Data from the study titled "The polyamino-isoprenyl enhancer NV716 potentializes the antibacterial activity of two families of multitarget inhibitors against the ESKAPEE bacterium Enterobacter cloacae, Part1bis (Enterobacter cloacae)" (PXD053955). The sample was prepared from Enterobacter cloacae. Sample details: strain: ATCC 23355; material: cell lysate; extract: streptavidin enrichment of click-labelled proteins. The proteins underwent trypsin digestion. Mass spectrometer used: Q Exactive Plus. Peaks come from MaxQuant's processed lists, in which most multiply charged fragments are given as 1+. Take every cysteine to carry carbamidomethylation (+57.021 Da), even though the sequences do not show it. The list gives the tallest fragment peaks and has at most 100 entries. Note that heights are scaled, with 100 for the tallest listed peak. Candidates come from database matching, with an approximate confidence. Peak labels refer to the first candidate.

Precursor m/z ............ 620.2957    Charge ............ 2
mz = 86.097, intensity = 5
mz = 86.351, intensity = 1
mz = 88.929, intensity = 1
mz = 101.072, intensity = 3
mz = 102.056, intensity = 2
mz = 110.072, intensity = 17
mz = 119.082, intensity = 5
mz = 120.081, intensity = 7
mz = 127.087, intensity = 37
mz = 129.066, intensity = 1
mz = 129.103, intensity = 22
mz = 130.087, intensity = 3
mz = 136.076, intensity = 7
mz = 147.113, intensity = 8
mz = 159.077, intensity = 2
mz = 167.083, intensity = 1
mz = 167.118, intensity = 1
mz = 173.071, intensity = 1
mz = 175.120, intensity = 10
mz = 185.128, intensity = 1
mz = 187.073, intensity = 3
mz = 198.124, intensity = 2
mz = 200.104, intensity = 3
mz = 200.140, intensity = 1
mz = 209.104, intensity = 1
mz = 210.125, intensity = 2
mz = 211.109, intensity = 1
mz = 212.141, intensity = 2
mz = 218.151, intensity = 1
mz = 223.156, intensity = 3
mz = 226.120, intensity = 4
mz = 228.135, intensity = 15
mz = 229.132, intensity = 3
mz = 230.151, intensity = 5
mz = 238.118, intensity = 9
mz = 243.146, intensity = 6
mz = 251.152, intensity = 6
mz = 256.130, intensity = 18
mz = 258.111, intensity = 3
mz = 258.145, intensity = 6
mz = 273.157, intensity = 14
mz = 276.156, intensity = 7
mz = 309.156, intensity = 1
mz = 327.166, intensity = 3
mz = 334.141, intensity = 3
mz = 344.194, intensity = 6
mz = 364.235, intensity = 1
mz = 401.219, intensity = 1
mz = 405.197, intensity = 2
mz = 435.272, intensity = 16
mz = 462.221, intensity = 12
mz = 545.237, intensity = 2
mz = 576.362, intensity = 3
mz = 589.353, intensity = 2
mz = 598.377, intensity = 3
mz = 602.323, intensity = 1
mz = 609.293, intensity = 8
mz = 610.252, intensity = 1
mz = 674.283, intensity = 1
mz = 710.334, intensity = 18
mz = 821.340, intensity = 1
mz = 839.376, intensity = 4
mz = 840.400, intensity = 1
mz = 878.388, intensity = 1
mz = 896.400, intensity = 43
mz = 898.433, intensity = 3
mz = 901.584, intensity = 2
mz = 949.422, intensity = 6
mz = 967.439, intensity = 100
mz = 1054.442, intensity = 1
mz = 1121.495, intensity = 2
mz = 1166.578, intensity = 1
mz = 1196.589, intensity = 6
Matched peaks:
101.072 AG-CO internal
102.056 immonium E
120.081 immonium F
129.066 AG internal
129.103 y(1)-H2O
130.087 y(1)-NH3
147.113 y(1)
159.077 GE-CO internal
187.073 GE internal
243.146 K[Carbamyl]A internal
256.130 b(2)-NH3
258.111 AGE internal
258.145 y(2)-H2O
273.157 b(2)
276.156 y(2)
327.166 b(3)-NH3
334.141 FGE internal
344.194 b(3)
401.219 b(4)
405.197 y(3)
462.221 y(4)
609.293 y(5)
710.334 y(6)
839.376 y(7)
878.388 y(8)-H2O
896.400 y(8)
949.422 y(9)-H2O
967.439 y(9)
Interpretation: TK[Carbamyl]AGETFGEEK
Estimated confidence: probable
Mods: carbamylation on K2; Elemental formula: C52H82N14O21; Explained intensity: 61%; Cleavages seen: 9 of 10; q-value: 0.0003